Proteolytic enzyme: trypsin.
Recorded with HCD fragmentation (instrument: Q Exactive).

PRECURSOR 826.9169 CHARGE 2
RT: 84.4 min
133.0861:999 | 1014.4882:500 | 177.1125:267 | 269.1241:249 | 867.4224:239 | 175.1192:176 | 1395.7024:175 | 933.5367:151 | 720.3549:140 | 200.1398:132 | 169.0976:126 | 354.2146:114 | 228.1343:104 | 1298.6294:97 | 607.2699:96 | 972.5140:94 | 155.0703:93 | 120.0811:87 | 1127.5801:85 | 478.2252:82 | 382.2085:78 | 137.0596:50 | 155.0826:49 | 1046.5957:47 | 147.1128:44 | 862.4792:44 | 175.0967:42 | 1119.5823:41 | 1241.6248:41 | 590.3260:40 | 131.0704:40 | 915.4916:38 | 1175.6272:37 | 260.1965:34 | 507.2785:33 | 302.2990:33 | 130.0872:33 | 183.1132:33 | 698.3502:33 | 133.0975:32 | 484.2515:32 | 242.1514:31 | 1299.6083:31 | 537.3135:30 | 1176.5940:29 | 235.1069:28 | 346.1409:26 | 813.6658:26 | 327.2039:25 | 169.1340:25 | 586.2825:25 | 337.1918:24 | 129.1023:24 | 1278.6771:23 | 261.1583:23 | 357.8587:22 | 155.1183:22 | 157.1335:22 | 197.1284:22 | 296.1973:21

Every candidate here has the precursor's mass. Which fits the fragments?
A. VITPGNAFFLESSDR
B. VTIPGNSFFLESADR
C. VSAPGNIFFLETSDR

C fits best.

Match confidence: confident, 99%
Identified fragments: immonium F at 120.0811, b2-H2O at 169.0976, y1 at 175.1192, int. PGN at 269.1241, b4-H2O at 337.1918, int. PGNI at 382.2085, y4 at 478.2252, y5 at 607.2699, y12++ at 698.3502, y6 at 720.3549, y7 at 867.4224, y8 at 1014.4882, y9 at 1127.5801, b11 at 1175.6272, y10 at 1241.6248, y11 at 1298.6294, y12 at 1395.7024